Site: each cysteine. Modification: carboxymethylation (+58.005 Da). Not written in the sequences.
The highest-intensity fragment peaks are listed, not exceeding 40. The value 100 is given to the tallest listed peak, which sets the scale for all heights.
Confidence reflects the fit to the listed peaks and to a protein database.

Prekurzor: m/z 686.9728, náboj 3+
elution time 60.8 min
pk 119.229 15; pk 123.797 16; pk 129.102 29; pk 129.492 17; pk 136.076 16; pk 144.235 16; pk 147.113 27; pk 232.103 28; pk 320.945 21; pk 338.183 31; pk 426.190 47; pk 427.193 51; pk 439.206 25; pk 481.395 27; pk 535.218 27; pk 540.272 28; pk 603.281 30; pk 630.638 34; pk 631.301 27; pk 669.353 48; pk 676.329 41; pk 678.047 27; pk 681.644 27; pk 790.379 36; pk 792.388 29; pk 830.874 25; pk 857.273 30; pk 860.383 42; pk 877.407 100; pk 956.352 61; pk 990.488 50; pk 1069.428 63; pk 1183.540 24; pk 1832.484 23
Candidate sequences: {"CGQEEHDVLLSNEEDRK": "99%"}
Mods: only the fixed ones
Theoretical neutral mass: 2057.8960 Da
Matched intensity: 49%
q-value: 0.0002
Protein match: Testin (TES, Q9UGI8)
Taxon: Homo sapiens
Neutral mass: 2057.897 Da
Order not shown by the fragments: C1-E4, E5-D7, E13-R16
Marked peaks:
pk 119.229 15 [?]; pk 123.797 16 [?]; pk 129.102 29 [y1-H2O]; pk 129.492 17 [?]; pk 136.076 16 [?]; pk 144.235 16 [?]; pk 147.113 27 [y1]; pk 232.103 28 [?]; pk 320.945 21 [?]; pk 338.183 31 [?]; pk 426.190 47 [?]; pk 427.193 51 [?]; pk 439.206 25 [y7++]; pk 481.395 27 [?]; pk 535.218 27 [b9++]; pk 540.272 28 [?]; pk 603.281 30 [?]; pk 630.638 34 [?]; pk 631.301 27 [?]; pk 669.353 48 [?]; pk 676.329 41 [y5]; pk 678.047 27 [?]; pk 681.644 27 [?]; pk 790.379 36 [y6]; pk 792.388 29 [y13++]; pk 830.874 25 [?]; pk 857.273 30 [b7]; pk 860.383 42 [y7-NH3]; pk 877.407 100 [y7]; pk 956.352 61 [b8]; pk 990.488 50 [y8]; pk 1069.428 63 [b9]; pk 1183.540 24 [?]; pk 1832.484 23 [?]

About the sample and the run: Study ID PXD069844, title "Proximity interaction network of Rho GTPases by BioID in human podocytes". Taxonomy: Homo sapiens. Experimental condition: material: immortalized podocytes, streptavidin pulldown; treatment: BioID bait Rac1; genotype: wild type. Protease used: trypsin. Measurements were performed with Orbitrap Fusion as the instrument.